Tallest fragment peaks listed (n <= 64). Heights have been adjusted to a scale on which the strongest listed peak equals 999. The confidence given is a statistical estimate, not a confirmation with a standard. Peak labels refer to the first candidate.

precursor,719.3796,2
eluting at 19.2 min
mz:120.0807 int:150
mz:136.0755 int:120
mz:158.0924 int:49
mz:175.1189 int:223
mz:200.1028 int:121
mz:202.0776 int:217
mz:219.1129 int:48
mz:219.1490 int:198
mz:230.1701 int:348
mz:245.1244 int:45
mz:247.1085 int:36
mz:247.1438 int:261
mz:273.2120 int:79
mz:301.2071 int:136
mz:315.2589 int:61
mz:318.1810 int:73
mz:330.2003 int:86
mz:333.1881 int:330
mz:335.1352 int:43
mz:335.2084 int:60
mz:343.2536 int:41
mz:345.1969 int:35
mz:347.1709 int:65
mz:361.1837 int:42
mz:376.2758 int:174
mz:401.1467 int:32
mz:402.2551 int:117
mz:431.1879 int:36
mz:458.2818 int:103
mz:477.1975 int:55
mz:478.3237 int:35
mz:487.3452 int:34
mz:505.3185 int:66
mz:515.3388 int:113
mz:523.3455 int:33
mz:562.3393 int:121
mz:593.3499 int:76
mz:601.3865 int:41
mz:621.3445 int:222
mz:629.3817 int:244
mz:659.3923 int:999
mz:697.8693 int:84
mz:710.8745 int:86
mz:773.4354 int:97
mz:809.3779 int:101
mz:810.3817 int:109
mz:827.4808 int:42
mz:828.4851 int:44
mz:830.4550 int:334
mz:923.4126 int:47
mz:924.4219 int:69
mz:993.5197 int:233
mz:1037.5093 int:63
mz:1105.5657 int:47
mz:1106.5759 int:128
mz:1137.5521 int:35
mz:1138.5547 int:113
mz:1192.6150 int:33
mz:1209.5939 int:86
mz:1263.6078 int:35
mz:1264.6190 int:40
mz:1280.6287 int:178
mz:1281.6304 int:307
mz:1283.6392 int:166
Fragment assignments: 175.1189 = y1; 333.1881 = y3; 809.3779 = y7; 923.4126 = y8; 1137.5521 = y10; 301.2071 = b1; 402.2551 = b2; 515.3388 = b3; 629.3817 = b4; 827.4808 = b6; 1105.5657 = b8; 158.0924 = y1-NH3; 245.1244 = y2-NH3; 431.1879 = y4-NH3; 273.2120 = a1; 487.3452 = a3; 601.3865 = a4; 477.1975 = internal-PTYD; 136.0755 = immonium Y; 230.1701 = cleaved tag; 828.4851 = b6 isotope
Peptide call: [TMT6plex]-ATLNPTYDASR, 0.99
Calculated mass: 1436.7462 Da
Explained intensity: 29%
Backbone bonds with an ion: 7 of 10
Termini: one end was not made by the enzyme
Residues the ladder does not order: P5-T6, Y7-D8, A9-S10

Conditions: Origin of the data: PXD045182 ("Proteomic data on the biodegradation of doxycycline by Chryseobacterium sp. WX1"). Source species: Chryseobacterium sp. P567. Experimental condition: strain: WX1; material: cells; time: 24 h; medium: doxycycline degradation medium. The peptides come from proteins digested with trypsin. Data were collected with HCD fragmentation on Orbitrap Exploris 480.